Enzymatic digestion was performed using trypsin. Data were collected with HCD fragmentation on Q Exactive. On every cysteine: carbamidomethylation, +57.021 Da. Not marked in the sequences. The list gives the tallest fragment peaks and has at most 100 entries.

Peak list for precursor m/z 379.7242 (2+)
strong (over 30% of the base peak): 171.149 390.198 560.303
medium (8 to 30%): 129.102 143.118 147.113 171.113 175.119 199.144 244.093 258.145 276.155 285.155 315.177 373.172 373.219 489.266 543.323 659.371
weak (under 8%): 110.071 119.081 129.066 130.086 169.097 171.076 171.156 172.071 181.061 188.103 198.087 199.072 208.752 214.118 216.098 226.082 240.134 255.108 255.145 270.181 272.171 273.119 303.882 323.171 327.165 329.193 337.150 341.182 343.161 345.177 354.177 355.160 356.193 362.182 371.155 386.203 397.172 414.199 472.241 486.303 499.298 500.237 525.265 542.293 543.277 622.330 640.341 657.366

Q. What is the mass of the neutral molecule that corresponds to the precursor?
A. Result 757.434 Da; calc: (m/z − 1.00728) × 2.

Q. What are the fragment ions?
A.
mz,ion
147.113,y1
276.155,y2
390.198,y3
489.266,y4
560.303,y5
659.371,y6
199.144,b2
270.181,b3
129.102,y1-H2O
130.086,y1-NH3
258.145,y2-H2O
373.172,y3-NH3
472.241,y4-NH3
542.293,y5-H2O
543.277,y5-NH3
171.149,a2
143.118,internal-VA-CO
171.113,internal-VA
214.118,internal-VN
226.082,internal-NE-H2O
244.093,internal-NE
285.155,internal-AVN
343.161,internal-VNE
414.199,internal-AVNE

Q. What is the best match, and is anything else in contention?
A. VVAVNEK, probability 99%
Probably co-isolated: TNGITPR/2 at m/z 379.71, with y1 175.119, b2 216.098, y2 272.171, b3 273.119, y3 373.219, b4 386.203, y4 486.303, y5 543.323, y6 657.366